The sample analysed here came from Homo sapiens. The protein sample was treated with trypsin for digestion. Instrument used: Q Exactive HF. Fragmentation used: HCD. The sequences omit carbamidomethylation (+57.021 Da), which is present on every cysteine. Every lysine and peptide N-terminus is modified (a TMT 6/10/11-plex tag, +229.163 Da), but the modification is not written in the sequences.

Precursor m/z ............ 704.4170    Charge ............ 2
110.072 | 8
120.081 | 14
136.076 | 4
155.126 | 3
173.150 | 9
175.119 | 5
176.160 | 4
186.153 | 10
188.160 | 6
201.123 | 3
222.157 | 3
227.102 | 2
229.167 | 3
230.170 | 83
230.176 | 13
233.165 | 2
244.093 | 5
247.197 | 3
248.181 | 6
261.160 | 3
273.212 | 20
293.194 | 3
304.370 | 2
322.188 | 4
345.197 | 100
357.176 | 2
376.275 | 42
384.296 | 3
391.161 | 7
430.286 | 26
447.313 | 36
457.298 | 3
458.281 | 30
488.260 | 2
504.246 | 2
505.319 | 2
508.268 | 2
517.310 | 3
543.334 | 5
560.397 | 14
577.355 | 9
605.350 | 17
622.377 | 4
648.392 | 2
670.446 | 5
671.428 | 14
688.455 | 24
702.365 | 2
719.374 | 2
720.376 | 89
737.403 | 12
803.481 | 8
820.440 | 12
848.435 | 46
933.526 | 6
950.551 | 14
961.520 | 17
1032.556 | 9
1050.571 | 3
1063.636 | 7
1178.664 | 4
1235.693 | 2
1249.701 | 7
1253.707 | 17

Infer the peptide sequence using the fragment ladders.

The precursor is at m/z 704.4170, its charge is 2+, and its neutral mass is 1406.819 Da.

y ions read from the C-terminal end; the starting point is water plus a proton (19.018):
y1 376.275: +357.257 = K(+229.16)
y2 447.313: +71.038 = A
y3 560.397: +113.084 = L/I
y4 688.455: +128.058 = Q
y5 803.481: +115.026 = D
y6 950.551: +147.070 = F
y7 1063.636: +113.085 = L/I
Spacing between the final y ion and MH+: 344.19 = D with the terminal +229.16

Stepping through the b ions from the N-terminus, beginning from a proton (1.007):
b1 345.197: +344.190 = D with the terminal +229.16
b2 458.281: +113.084 = L/I
b3 605.350: +147.069 = F
b4 720.376: +115.026 = D
b5 848.435: +128.059 = Q
b6 961.520: +113.085 = L/I
b7 1032.556: +71.036 = A
From the final b ion to the whole peptide (MH+ minus water): 357.26 = K(+229.16)

Match = DIFDQLAK, mass (calc.) = 1406.818 Da. The mass differences alone cannot distinguish L from I.

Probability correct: 99%
Ions assigned: immonium F = 120.081 | intact tag = 230.170 | internal IF-CO = 233.165 | internal DQ = 244.093 | internal IF = 261.160 | b1 = 345.197 | internal DQL = 357.176 | y1 = 376.275 | internal FDQ = 391.161 | a2 = 430.286 | y2 = 447.313 | b2 = 458.281 | internal IFDQ = 504.246 | y3 = 560.397 | a3 = 577.355 | b3 = 605.350 | y4-H2O = 670.446 | y4-NH3 = 671.428 | y4 = 688.455 | b4-H2O = 702.365 | b4 = 720.376 | y5 = 803.481 | a5 = 820.440 | b5 = 848.435 | y6-NH3 = 933.526 | y6 = 950.551 | b6 = 961.520 | b7 = 1032.556 | y7 = 1063.636